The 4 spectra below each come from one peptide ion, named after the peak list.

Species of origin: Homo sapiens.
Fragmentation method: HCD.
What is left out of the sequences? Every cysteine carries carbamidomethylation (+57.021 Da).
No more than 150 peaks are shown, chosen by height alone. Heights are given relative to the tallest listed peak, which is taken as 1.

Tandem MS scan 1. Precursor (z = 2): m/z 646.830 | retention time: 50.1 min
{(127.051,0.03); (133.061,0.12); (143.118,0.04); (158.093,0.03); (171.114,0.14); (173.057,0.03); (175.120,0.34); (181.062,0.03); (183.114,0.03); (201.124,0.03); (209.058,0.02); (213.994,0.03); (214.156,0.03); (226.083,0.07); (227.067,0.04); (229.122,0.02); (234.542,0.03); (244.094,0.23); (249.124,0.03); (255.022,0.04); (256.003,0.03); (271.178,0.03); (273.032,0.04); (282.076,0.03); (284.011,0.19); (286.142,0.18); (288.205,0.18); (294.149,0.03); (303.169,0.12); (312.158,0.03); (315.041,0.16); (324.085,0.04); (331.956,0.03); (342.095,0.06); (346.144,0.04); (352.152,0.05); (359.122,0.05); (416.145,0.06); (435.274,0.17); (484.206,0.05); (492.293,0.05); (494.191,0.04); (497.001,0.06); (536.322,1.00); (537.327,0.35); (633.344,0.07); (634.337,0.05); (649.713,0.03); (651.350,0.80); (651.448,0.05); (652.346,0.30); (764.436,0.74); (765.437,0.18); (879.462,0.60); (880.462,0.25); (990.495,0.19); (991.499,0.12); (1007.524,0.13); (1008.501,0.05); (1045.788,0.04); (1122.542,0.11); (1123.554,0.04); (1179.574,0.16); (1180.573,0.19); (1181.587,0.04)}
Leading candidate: LGDQDLDTFLR (prob. 99%)
Chemical formula: C56H89N15O20
Share of listed intensity explained: 75%
Bonds covered: 10 of 10
Species: Homo sapiens
Matched peaks: 536.322 is y4, 651.350 is y5, 764.436 is y6, 879.462 is y7, 537.327 is y4+i, 175.120 is y1, 880.462 is y7+i, 244.094 is internal DQ, 990.495 is y8-NH3, 1180.573 is y10+i, 288.205 is y2, 765.437 is y6+i, 286.142 is b3, 435.274 is y3, 1179.574 is y10, 171.114 is b2, 1007.524 is y8, 991.499 is y8-NH3+i, 1122.542 is y9, 633.344 is y5-H2O, 416.145 is internal GDQD, 359.122 is internal DQD, 1123.554 is y9+i, 143.118 is a2, 1181.587 is y10+2i, 249.124 is internal TF, 271.178 is y2-NH3, 173.057 is internal GD, 158.093 is y1-NH3

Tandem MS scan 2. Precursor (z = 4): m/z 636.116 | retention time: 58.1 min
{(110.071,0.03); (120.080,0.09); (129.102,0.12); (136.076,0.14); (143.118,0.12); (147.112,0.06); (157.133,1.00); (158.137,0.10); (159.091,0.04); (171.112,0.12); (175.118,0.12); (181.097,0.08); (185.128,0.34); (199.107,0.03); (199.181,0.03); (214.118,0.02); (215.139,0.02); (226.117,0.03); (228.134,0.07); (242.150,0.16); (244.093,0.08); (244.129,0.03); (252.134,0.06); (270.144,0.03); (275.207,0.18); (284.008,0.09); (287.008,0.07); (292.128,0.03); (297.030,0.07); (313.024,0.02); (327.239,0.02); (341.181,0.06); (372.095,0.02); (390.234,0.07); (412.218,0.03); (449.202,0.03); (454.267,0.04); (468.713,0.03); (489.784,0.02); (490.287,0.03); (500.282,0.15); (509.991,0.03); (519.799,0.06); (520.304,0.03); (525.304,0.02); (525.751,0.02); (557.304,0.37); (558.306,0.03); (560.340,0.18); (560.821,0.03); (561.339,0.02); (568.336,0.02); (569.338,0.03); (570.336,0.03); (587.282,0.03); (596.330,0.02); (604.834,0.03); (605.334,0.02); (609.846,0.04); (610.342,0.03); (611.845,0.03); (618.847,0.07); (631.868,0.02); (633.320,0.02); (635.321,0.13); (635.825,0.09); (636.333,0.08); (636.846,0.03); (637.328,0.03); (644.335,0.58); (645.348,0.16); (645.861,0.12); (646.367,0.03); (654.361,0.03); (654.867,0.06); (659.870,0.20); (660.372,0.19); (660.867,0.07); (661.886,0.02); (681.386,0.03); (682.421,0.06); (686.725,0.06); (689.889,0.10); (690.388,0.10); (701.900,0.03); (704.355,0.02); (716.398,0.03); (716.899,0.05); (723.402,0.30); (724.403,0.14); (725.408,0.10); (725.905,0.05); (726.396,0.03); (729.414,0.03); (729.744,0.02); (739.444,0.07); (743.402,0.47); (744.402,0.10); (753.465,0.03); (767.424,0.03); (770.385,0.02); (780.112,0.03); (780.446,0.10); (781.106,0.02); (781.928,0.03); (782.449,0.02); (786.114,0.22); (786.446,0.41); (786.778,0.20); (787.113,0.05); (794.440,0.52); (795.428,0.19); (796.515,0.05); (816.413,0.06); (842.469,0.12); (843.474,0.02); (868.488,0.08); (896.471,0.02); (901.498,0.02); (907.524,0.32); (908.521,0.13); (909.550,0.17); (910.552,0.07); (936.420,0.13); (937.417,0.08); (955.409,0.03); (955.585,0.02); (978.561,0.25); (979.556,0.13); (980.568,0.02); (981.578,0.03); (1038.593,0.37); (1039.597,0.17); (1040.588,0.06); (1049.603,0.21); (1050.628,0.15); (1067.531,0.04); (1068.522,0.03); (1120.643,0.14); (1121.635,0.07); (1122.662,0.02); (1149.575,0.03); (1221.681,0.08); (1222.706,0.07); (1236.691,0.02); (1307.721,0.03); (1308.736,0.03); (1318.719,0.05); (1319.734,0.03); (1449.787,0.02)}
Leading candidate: TGLNVLRIINEPTAAAIAYGLDKK (prob. 99%)
Chemical formula: C114H193N31O34
Share of listed intensity explained: 29%
Bonds covered: 12 of 23
Species: Homo sapiens
Matched peaks: 794.440 is y7, 907.524 is y8, 723.402 is y6, 978.561 is y9, 1049.603 is y10, 659.870 is y13²⁺, 660.372 is y13²⁺+i, 275.207 is y2, 560.340 is y5, 1120.643 is y11, 136.076 is imm. Y, 724.403 is y6+i, 908.521 is y8+i, 979.556 is y9+i, 129.102 is y1-H2O, 725.408 is y6+2i, 1221.681 is y12, 390.234 is y3, 341.181 is internal PTAA, 147.112 is y1, 252.134 is internal PTA-H2O, 454.267 is y8²⁺, 226.117 is internal TAA-H2O, 270.144 is internal PTA, 292.128 is internal AYG, 490.287 is y9²⁺+i, 560.821 is y11²⁺, 244.129 is internal TAA, 412.218 is internal PTAAA, 449.202 is internal YGLD, 214.118 is internal AAA, 980.568 is y9+2i, 525.304 is y10²⁺, 782.449 is b15²⁺, 489.784 is y9²⁺, 561.339 is y5+i

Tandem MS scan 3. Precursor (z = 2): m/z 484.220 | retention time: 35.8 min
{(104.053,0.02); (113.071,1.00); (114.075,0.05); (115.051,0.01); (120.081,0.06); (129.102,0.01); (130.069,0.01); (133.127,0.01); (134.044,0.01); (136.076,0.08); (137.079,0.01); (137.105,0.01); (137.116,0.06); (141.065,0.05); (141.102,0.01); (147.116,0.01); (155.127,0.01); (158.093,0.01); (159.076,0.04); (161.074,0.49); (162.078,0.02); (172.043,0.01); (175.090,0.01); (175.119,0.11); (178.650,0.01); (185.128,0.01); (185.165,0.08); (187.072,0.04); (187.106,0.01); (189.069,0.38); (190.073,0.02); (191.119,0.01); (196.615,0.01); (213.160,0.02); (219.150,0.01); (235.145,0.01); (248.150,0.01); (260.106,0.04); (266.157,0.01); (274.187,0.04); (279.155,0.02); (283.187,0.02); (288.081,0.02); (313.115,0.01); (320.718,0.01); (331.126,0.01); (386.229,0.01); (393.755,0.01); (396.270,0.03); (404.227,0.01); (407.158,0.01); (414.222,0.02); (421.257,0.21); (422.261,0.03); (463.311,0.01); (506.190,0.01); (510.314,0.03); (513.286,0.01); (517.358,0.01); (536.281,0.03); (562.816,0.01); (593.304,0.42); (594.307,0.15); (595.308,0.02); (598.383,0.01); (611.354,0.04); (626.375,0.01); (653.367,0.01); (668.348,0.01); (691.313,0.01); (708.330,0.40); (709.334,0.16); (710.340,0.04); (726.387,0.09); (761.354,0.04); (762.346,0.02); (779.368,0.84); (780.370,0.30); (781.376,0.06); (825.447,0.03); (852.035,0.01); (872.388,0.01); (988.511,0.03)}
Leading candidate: GMADGDFVR (prob. 99%)
Chemical formula: C40H62N12O14S
Share of listed intensity explained: 66%
Bonds covered: 7 of 8
Species: Homo sapiens
Matched peaks: 779.368 is y7, 161.074 is a2, 593.304 is y5, 708.330 is y6, 189.069 is b2, 780.370 is y7+i, 421.257 is y3, 709.334 is y6+i, 594.307 is y5+i, 175.119 is y1, 120.081 is imm. F, 781.376 is y7+2i, 260.106 is b3, 761.354 is y7-H2O, 187.072 is internal AD, 159.076 is internal AD-CO, 274.187 is y2, 710.340 is y6+2i, 422.261 is y3+i, 536.281 is y4, 190.073 is b2+i, 104.053 is imm. M, 762.346 is y7-NH3, 288.081 is internal DGD, 595.308 is y5+2i, 162.078 is a2+i, 158.093 is y1-NH3, 404.227 is y3-NH3

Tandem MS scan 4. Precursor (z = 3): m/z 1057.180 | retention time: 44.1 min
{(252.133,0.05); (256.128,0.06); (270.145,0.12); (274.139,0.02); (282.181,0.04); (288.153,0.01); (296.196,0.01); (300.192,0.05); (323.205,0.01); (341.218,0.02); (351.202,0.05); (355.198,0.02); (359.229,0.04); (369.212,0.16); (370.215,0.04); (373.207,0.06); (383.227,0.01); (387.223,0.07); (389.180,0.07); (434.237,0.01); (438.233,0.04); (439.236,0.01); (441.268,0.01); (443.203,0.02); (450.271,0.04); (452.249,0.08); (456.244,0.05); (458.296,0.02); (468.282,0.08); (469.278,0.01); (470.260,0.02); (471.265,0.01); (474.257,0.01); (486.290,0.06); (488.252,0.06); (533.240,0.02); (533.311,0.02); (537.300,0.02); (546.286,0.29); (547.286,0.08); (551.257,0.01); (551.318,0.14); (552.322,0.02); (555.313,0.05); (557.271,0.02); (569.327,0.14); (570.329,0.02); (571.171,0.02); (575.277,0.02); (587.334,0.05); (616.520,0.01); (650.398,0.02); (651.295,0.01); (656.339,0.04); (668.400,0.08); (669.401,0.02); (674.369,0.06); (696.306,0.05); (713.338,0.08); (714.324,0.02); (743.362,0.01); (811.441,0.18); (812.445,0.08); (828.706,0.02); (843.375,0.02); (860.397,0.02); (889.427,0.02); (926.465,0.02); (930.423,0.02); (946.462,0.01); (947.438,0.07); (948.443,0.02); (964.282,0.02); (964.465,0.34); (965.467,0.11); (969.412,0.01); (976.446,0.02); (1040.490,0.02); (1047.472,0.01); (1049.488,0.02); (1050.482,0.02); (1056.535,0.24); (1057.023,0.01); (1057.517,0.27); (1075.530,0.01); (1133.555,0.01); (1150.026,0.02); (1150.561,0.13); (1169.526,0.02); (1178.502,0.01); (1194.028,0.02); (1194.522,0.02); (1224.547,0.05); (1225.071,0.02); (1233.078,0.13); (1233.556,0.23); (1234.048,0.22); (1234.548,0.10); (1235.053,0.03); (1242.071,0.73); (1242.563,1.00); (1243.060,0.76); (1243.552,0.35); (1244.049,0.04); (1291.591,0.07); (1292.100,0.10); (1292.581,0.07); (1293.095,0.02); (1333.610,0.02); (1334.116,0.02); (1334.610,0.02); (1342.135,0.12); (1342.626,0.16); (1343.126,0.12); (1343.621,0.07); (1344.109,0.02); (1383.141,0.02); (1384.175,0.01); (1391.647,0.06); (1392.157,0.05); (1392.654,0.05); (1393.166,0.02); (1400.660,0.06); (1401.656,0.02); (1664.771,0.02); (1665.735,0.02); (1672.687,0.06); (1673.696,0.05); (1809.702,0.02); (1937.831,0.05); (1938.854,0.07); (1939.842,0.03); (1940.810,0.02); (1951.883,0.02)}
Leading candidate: LSSVVTVPSSNFGTQTYTCNVDHKPSNTK via the M+1 peak (prob. 90%)
Chemical formula: C135H214N38O48S
Share of listed intensity explained: 67%
Bonds covered: 14 of 28
Species: Homo sapiens
Matched peaks: 1242.563 is y22²⁺+i, 1243.060 is y22²⁺+2i, 1242.071 is y22²⁺, 1243.552 is y22²⁺+3i, 546.286 is y5, 1233.556 is y22-NH3²⁺, 1234.048 is y22-NH3²⁺+i, 811.441 is y7, 369.212 is b4-H2O, 1342.626 is y24²⁺+i, 569.327 is b6-H2O, 1233.078 is y22-H2O²⁺, 1342.135 is y24²⁺, 1343.126 is y24²⁺+2i, 270.145 is b3-H2O, 1234.548 is y22-NH3²⁺+2i, 1292.100 is y23²⁺+i, 468.282 is b5-H2O, 812.445 is y7+i, 668.400 is b7-H2O, 547.286 is y5+i, 1343.621 is y24²⁺+3i, 1291.591 is y23²⁺, 947.438 is y16²⁺, 387.223 is b4, 373.207 is internal SSVV, 1391.647 is y25²⁺, 486.290 is b5, 674.369 is y6, 1400.660 is y12, 256.128 is internal SSV-H2O, 587.334 is b6, 1392.157 is y25²⁺+i, 1392.654 is y25²⁺+2i, 300.192 is internal VVT, 370.215 is b4-H2O+i, 282.181 is internal VVT-H2O, 359.229 is a4, 1235.053 is y22-NH3²⁺+3i, 1383.141 is y25-NH3²⁺, 1333.610 is y24-NH3²⁺, 1393.166 is y25²⁺+3i, 1049.488 is y18²⁺, 1664.771 is y14, 570.329 is b6-H2O+i, 926.465 is y8, 458.296 is a5, 1334.116 is y24-NH3²⁺+i, 1040.490 is y18-H2O²⁺, 1334.610 is y24-NH3²⁺+2i, 1150.026 is y20²⁺, 669.401 is b7-H2O+i, 274.139 is internal SSV, 1401.656 is y12+i, 288.153 is b3